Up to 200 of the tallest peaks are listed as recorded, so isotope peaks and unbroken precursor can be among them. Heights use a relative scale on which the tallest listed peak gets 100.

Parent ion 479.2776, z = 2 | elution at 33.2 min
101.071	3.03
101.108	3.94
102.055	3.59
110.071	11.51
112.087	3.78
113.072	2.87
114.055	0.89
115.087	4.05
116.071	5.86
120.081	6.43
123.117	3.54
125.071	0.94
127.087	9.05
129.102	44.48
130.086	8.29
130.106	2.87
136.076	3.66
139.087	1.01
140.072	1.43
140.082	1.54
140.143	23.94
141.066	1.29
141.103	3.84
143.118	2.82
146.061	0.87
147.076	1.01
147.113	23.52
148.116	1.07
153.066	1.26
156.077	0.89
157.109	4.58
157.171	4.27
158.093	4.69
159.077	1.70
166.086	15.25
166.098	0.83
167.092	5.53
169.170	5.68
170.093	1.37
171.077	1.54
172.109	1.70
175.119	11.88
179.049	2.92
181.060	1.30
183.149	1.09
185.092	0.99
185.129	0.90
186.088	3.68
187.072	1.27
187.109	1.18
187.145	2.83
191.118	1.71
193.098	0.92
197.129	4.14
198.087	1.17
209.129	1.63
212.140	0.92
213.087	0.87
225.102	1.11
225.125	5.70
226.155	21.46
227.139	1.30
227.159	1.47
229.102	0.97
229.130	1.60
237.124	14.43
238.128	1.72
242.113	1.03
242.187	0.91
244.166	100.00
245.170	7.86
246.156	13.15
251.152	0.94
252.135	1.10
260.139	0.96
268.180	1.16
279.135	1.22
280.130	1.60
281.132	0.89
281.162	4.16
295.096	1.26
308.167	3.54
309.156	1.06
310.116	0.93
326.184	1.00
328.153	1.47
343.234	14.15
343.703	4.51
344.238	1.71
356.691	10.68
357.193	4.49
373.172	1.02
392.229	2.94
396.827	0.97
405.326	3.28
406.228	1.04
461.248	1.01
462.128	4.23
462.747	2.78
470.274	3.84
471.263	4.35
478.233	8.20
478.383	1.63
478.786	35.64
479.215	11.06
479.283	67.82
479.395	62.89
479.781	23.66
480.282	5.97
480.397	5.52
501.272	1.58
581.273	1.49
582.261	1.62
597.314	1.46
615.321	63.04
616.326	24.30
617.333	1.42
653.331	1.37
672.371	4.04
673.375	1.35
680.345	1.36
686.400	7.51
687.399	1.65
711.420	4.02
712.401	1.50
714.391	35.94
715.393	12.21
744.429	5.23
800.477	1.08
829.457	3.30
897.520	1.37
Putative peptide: (cam)-RKGTDVPK (prob. 55%) or RKGTD(cam)VPK (prob. 10%) or RK(cam)GTDVPK (prob. 5%)
Observed mass: 956.541 Da
Fragment ions for the leading candidate:
* 147.11 = y1 +K
* 244.17 = y2 +P
* 343.23 = y3 +V
* 744.43 = y7
* 615.32 = b5
* 308.17 = b5++
* 714.39 = b6 +V
* 406.23 = b7++ +P
* 129.10 = y1-H2O
* 130.09 = y1-NH3
* 226.16 = y2-H2O
* 227.14 = y2-NH3
* 597.31 = b5-H2O
* 686.40 = a6
* 470.27 = prec-H2O++
* 141.07 = int. GT-H2O
* 159.08 = int. GT
* 197.13 = int. VP
* 373.17 = int. GTDV
* 101.11 = imm. K
* 112.09 = imm. R-NH3
* 130.11 = y1-H2O M+1
* 148.12 = y1 M+1
* 227.16 = y2-H2O M+1
* 245.17 = y2 M+1
* 344.24 = y3 M+1
* 616.33 = b5 M+1
* 617.33 = b5 M+2
* 687.40 = a6 M+1
* 715.39 = b6 M+1

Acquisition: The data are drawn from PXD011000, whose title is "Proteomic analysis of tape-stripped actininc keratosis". The sample was taken from Homo sapiens. Sample conditions: material: skin stratum corneum (tape strip); clinical group: normal skin. Proteins were cut into peptides with trypsin. Mass spectrometer Q Exactive, fragmentation HCD.